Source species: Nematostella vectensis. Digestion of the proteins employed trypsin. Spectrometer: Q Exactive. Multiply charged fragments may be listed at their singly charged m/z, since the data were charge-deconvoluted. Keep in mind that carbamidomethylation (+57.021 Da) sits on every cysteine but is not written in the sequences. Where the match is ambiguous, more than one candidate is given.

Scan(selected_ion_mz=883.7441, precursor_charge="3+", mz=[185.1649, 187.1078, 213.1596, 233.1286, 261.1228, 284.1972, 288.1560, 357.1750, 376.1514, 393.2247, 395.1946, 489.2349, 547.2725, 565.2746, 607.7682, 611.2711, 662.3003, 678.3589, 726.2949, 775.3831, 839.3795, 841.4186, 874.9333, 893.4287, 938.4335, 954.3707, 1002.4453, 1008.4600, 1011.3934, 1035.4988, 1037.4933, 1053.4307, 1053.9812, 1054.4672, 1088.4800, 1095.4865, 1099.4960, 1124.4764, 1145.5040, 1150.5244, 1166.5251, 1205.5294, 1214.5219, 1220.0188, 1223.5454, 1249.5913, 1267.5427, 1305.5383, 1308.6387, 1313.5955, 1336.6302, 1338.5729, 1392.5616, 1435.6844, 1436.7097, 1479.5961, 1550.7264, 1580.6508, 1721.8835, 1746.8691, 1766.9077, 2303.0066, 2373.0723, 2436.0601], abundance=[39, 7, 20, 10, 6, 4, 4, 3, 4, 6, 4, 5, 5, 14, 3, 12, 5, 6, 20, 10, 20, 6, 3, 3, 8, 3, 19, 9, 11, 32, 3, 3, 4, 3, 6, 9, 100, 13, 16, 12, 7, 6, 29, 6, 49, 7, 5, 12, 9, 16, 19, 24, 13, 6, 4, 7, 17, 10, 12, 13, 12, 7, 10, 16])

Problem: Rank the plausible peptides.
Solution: LVADGSPHCGTAGIVDPYLDSEM[+15.9949]TK
Confidence in the match: almost certain, 99%

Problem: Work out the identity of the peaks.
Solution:
| m/z | ion |
|---|---|
| 1099.4960 | y9 |
| 1223.5454 | b13 |
| 185.1649 | a2 |
| 1035.4988 | y9-CH4SO |
| 1214.5219 | y10 |
| 213.1596 | b2 |
| 726.2949 | y6 |
| 839.3795 | y7 |
| 1002.4453 | y8 |
| 1336.6302 | b14 |
| 1550.7264 | b16 |
| 1313.5955 | y11 |
| 611.2711 | y5 |
| 1150.5244 | y10-CH4SO |
| 2373.0723 | y23-CH4SO |
| 233.1286 | int. PY-CO |
| 775.3831 | y7-CH4SO |
| 1308.6387 | a14 |
| 1095.4865 | b11 |
| 1249.5913 | y11-CH4SO |
| 1166.5251 | b12 |
| 261.1228 | int. PY |
| 1205.5294 | b13-H2O |
| 1088.4800 | y20-H2O^2 |
| 489.2349 | int. DPYL |
| 662.3003 | y6-CH4SO |
| 547.2725 | y5-CH4SO |
| 376.1514 | int. DPY |
| 284.1972 | b3 |
| 1053.9812 | y19^2 |
| 395.1946 | y3 |
| 607.7682 | y10^2 |

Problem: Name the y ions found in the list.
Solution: y3, y5, y6, y7, y8, y9, y10, y11 and y19.

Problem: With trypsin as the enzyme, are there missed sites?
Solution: Missed cleavages: none.

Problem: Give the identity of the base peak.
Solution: m/z 1099.4960: y9, the last 9 residues (PYLDSEMTK), charge 1+.

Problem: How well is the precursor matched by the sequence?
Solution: Error +0.2 ppm vs. calculated m/z 883.7439.